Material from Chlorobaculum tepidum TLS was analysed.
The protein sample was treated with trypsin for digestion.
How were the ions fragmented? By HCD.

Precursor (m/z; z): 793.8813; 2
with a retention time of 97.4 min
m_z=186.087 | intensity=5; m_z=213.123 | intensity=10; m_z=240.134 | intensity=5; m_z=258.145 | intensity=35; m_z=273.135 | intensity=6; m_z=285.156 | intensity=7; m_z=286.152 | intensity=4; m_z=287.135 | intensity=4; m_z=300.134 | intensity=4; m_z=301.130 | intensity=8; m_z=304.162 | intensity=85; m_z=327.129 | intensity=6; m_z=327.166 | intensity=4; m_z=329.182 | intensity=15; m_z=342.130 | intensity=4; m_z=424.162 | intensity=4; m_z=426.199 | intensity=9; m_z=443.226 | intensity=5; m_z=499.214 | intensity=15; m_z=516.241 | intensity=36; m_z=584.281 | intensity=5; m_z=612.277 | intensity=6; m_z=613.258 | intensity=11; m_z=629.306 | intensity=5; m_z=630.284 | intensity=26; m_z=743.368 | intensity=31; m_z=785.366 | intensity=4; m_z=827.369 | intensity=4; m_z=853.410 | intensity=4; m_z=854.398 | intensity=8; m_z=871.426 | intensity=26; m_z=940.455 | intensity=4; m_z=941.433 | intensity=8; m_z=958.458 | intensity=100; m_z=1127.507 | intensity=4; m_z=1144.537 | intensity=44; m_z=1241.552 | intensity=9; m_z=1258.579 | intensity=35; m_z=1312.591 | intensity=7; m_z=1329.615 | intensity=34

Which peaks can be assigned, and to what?
y2 304.162, y4 516.241, y5 630.284, y6 743.368, y7 871.426, y8 958.458, y9 1144.537, y10 1258.579, y11 1329.615, b3 258.145, b4 329.182, b5 443.226, b6 629.306, y2-H2O 286.152, y2-NH3 287.135, y4-NH3 499.214, y5-NH3 613.258, y7-H2O 853.410, y7-NH3 854.398, y8-NH3 941.433, y9-NH3 1127.507, y10-NH3 1241.552, y11-NH3 1312.591, b3-H2O 240.134, b5-NH3 426.199, b6-NH3 612.277, b8-NH3 827.369, b9-NH3 940.455, precursor-NH3^2+ 785.366, int. AN 186.087, int. NW-CO 273.135, int. VAN 285.156, int. NW 301.130, int. NPD 327.129, int. PDE 342.130

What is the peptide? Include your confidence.
SAVANWSQLNPDER
ID confidence: 99%
Alternatives: none in contention

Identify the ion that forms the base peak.
m/z 958.458 is labelled y8, which refers to the last 8 residues (SQLNPDER), charge 1+.

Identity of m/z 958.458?
m/z 958.458 is y8: the last 8 residues (SQLNPDER), charge 1+.

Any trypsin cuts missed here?
No missed sites.